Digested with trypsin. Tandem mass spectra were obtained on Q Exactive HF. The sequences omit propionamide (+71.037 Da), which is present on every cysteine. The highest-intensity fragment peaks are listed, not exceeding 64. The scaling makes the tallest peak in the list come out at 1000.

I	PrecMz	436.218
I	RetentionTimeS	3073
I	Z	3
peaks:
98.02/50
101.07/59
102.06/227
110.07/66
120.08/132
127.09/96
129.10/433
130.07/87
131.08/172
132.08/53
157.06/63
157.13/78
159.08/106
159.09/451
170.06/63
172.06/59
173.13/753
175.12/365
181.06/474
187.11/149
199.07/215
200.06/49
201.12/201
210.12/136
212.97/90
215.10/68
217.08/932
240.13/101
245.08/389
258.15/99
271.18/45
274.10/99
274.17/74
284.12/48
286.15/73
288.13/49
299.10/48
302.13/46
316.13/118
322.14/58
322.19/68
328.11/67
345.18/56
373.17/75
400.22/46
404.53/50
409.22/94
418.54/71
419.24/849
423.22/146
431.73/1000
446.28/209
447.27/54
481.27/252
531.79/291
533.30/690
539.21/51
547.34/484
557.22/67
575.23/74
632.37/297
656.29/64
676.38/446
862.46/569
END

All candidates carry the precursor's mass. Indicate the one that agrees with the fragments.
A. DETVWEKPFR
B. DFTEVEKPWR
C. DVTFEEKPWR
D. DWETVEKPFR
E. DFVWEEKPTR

Answer: A

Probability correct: 99%
Interpreted peaks:
y1	175.12
y2	322.19
y3	419.24
y3^2+	210.12
y4	547.34
y4^2+	274.17
y5	676.38
y6	862.46
y6^2+	431.73
y7^2+	481.27
y8^2+	531.79
b2	245.08
y6-17^2+	423.22
b3-18	328.11
a2	217.08
int TV-28	173.13
int TV	201.12
int VW	286.15
int WE-28	288.13
int WE	316.13
imm. E	102.06
imm. F	120.08
imm. W	159.09
Likely interfering peptide: SADVDSVVSGTLR, charge 3, m/z 435.89; its peaks: b2 159.08, b3 274.10, b4 373.17, y5 533.30, b6 575.23, y6 632.37